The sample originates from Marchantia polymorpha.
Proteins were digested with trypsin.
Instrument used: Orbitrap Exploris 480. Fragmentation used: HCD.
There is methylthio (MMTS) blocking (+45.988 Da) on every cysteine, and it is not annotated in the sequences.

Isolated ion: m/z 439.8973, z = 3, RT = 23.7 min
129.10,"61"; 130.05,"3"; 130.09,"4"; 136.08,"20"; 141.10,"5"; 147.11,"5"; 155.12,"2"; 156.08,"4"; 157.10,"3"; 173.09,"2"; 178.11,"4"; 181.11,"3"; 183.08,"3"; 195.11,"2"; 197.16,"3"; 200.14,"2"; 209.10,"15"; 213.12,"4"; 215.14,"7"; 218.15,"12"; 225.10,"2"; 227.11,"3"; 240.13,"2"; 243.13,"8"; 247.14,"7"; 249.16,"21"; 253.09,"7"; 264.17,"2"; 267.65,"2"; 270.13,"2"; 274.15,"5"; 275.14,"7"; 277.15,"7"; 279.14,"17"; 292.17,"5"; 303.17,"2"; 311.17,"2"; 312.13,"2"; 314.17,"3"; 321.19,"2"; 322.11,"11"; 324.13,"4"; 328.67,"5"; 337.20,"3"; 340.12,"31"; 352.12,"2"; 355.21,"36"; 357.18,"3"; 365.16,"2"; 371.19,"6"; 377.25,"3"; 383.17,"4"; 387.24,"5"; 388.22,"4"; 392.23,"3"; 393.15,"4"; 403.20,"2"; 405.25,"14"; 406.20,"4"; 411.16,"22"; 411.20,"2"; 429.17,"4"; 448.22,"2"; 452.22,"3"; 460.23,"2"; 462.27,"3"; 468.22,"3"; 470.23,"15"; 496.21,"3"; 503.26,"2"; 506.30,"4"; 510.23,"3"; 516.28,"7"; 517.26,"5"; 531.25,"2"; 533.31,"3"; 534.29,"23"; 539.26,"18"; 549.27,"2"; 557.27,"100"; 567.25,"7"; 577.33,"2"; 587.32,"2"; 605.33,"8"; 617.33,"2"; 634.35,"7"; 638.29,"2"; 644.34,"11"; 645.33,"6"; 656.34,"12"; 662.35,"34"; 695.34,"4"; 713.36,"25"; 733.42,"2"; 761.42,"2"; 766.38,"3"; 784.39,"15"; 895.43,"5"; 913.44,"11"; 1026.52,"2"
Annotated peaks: y1 at 147.11; y2 at 218.15; y3 at 355.21; y3(2+) at 178.11; y4 at 470.23; y5 at 557.27; y5(2+) at 279.14; y6 at 656.34; y6(2+) at 328.67; y7 at 713.36; y7(2+) at 357.18; y8 at 784.39; y9 at 913.44; y10 at 1026.52; b2 at 292.17; b3 at 405.25; b4 at 534.29; b4(2+) at 267.65; b5 at 605.33; b5(2+) at 303.17; b6 at 662.35; b7 at 761.42; y1-H2O at 129.10; y1-NH3 at 130.09; y2-H2O at 200.14; y3-H2O at 337.20; y4-H2O at 452.22; y5-H2O at 539.26; y5-H2O(2+) at 270.13; y7-H2O at 695.34; y8-H2O at 766.38; y9-H2O at 895.43; y9-H2O(2+) at 448.22; b2-H2O at 274.15; b2-NH3 at 275.14; b3-H2O at 387.24; b3-NH3 at 388.22; b4-H2O at 516.28; b4-NH3 at 517.26; b5-H2O at 587.32; b6-H2O at 644.34; b6-NH3 at 645.33; a2 at 264.17; a3 at 377.25; a4 at 506.30; a5 at 577.33; a6 at 634.35; a7 at 733.42; GV internal at 157.10; HA-CO internal at 181.11; HA internal at 209.10; IE-CO internal at 215.14; DH-CO internal at 225.10; IE internal at 243.13; YI-CO internal at 249.16; DH internal at 253.09; YI internal at 277.15; IEA internal at 314.17; SDH-H2O internal at 322.11; DHA internal at 324.13; SDH internal at 340.12; IEAG internal at 371.19; YIE internal at 406.20; SDHA internal at 411.16; Y immonium at 136.08
Candidates:
1) KYIEAGVSDHAK [very strong, 99%]
PTMs: none; Calculated mass: 1316.6725 Da; Mass error: -1.8 ppm; Matched intensity: 87%; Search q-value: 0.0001; Species: Marchantia polymorpha; Neutral mass: 1316.670 Da; Stretches of unproven order: K1-Y2